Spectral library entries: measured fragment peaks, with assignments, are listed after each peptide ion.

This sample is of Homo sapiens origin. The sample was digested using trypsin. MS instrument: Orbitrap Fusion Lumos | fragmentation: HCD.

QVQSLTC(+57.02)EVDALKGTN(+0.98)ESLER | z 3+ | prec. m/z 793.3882
-----
169.0968 6%
175.1184 8% (y1)
183.1123 14%
200.1388 26% (a2)
210.1232 6% (b2-H2O)
211.1070 8% (b2-NH3)
228.1339 11% (b2)
279.0971 9%
290.0799 6% (int(C(+57.02)E))
338.1827 6% (b3-H2O)
339.1659 13% (b3-NH3)
348.1188 6%
366.1297 6%
391.1606 5%
408.1875 12%
426.1977 9% (b4-NH3)
504.2770 6% (y4)
517.7585 7% (y9^2+)
570.2891 6%
590.7558 6%
633.3203 11% (y5)
651.3011 13%
675.2104 8%
675.6625 8%
690.4096 14%
711.6736 5%
712.0101 11%
714.3976 11%
716.8679 6% (y13^2+)
781.3888 12% (y14^2+)
787.3862 38% (p-H2O^3+)
787.7196 100% (p-NH3^3+)
861.4062 24% (y15^2+)
887.4995 5%
903.4288 7%
905.4322 9%
906.4193 41% (y8)
911.4354 10%
911.9305 57% (y16^2+)
920.4372 9%
921.4371 10%
968.4725 14% (y17^2+)
968.9710 19% (y17^2+ isotope)
998.0043 6%
1003.4844 8%
1011.9874 38% (y18^2+)
1012.4890 59% (y18^2+ isotope)
1030.4304 6%
1034.5137 23% (y9)
1055.5123 5%
1067.0126 6% (y19-H2O^2+)
1067.5072 25% (y19-NH3^2+)
1068.0046 36% (y19-NH3^2+ isotope)
1076.0161 31% (y19^2+)
1076.5171 53% (y19^2+ isotope)
1106.0369 9%
1126.0493 6%
1141.5576 5%
1147.5974 9% (y10)
1149.5178 7%
1213.5541 5% (b11-H2O)
1218.6348 10% (y11)
1326.6372 6% (b12-H2O)
1333.6643 13% (y12)
-----
Probability: 95%